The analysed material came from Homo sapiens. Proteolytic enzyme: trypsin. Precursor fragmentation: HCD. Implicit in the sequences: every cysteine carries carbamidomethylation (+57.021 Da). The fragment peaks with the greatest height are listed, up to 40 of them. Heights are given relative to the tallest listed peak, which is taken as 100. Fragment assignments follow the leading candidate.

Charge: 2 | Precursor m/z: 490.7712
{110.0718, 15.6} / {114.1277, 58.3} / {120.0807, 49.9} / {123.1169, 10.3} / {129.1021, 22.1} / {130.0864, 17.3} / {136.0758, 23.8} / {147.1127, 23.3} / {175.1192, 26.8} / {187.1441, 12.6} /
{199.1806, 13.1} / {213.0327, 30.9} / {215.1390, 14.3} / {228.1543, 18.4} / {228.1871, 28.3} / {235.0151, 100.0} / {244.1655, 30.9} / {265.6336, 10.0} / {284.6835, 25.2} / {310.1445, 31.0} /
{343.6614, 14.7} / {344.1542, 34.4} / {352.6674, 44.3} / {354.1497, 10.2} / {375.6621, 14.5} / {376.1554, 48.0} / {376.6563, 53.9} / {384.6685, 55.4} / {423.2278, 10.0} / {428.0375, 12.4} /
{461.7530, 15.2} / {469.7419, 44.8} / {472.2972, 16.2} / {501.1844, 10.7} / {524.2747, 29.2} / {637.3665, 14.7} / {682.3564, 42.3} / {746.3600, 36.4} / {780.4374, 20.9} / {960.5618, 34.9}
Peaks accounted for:
147.1127,y1 +K
310.1445,y2 +M[Dioxidation]
423.2278,y3 +I
524.2747,y4 +T
637.3665,y5 +I
129.1021,y1-H2O
130.0864,y1-NH3
Rank 1: ETLITIM[Dioxidation]K, 0.40 / another sequence or form, 0.60
Observed mass: 979.528 Da